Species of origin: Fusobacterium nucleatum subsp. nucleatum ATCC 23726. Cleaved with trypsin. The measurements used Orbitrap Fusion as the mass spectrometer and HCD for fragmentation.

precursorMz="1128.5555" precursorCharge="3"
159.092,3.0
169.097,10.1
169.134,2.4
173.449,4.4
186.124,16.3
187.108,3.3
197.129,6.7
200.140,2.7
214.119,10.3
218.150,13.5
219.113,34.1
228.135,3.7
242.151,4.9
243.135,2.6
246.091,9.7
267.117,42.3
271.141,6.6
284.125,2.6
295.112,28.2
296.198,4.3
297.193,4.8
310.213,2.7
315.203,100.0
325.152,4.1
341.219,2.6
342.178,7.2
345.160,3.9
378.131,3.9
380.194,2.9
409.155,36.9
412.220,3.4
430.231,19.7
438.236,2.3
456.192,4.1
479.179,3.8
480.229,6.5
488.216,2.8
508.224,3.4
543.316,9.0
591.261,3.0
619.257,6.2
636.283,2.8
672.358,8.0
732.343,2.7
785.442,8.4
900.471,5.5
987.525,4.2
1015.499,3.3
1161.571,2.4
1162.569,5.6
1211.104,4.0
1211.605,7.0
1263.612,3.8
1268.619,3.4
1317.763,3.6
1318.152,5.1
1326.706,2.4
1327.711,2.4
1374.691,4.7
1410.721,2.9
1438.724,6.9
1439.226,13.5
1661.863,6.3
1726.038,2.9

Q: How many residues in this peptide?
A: Residue count: 29.

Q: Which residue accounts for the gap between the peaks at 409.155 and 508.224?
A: They sit 99.069 apart, and that matches valine (V) (residue mass 99.068).

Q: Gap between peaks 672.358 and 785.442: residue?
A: Taking the difference yields 113.084, in agreement with leucine or isoleucine (L/I), residue mass 113.084.

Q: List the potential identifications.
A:
1) YMNVGAIVDVFERPIETWTFDDIEIDPAK | confident, 99%

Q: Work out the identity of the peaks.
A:
m/z 218.150: y(2)
m/z 315.203: y(3)
m/z 430.231: y(4)
m/z 543.316: y(5)
m/z 672.358: y(6)
m/z 785.442: y(7)
m/z 900.471: y(8)
m/z 1015.499: y(9)
m/z 1162.569: y(10)
m/z 1263.612: y(11)
m/z 1161.571: y(19) 2+
m/z 1211.104: y(20) 2+
m/z 1268.619: y(21) 2+
m/z 1318.152: y(22) 2+
m/z 1374.691: y(23) 2+
m/z 1438.724: y(25) 2+
m/z 295.112: b(2)
m/z 409.155: b(3)
m/z 508.224: b(4)
m/z 636.283: b(6)
m/z 200.140: y(2)-H2O
m/z 297.193: y(3)-H2O
m/z 412.220: y(4)-H2O
m/z 619.257: b(6)-NH3
m/z 732.343: b(7)-NH3
m/z 267.117: a(2)
m/z 480.229: a(4)
m/z 169.097: int PA
m/z 186.124: int NV-CO
m/z 214.119: int NV
m/z 228.135: int VGA
m/z 242.151: int GAI
m/z 243.135: int IE
m/z 246.091: int MN
m/z 271.141: int NVG
m/z 284.125: int DPA
m/z 341.219: int VGAI
m/z 342.178: int NVGA
m/z 345.160: int MNV
m/z 378.131: int FDD
m/z 479.179: int TFDD
m/z 159.092: Imm-W
m/z 1211.605: y(20) 2+ 13C
m/z 1439.226: y(25) 2+ 13C

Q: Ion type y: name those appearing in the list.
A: y2, y3, y4, y5, y6, y7, y8, y9, y10, y11, y19, y20, y21, y22, y23 and y25.